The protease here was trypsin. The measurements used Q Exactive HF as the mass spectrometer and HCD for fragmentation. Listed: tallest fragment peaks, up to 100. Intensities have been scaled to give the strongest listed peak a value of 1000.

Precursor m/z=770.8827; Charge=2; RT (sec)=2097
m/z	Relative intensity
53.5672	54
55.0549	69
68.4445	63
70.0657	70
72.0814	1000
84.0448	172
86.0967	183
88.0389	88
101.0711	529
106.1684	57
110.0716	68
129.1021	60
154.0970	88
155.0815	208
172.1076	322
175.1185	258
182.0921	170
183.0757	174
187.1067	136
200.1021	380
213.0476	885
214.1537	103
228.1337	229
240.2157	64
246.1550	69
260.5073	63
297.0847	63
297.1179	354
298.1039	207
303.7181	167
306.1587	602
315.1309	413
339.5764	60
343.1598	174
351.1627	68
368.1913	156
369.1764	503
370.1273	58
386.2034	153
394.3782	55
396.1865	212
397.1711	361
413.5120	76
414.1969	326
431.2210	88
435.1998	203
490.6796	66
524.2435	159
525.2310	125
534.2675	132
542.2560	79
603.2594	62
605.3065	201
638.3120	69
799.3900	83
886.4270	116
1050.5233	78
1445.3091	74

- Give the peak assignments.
  175.1185 is y1; 306.1587 is y2; 435.1998 is y3; 534.2675 is y4; 605.3065 is y5; 200.1021 is b2; 315.1309 is b3; 414.1969 is b4; 542.2560 is b5; 799.3900 is b8; 182.0921 is b2-18; 183.0757 is b2-17; 297.1179 is b3-18; 298.1039 is b3-17; 396.1865 is b4-18; 397.1711 is b4-17; 524.2435 is b5-18; 525.2310 is b5-17; 638.3120 is b6-17; 101.0711 is a1; 172.1076 is a2; 386.2034 is a4; 228.1337 is int VQ; 343.1598 is int DVQ; 72.0814 is immonium V; 84.0448 is immonium E-18; 86.0967 is immonium L/I; 88.0389 is immonium D; 110.0716 is immonium H

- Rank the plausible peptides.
  QADVQISGHAVEMR
Reliability: 99%

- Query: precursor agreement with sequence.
  The error is +2.9 ppm, given a calculated m/z of 770.8805.

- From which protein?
  biotin carboxylase (FTRO_0041150, A0A3F3H192), residues 325 to 338 (shared; other genes: 1).

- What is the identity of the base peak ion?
  mz=72.0814; ion=immonium V; description=the immonium ion of valine

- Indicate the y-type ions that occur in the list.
  y1, y2, y3, y4 and y5.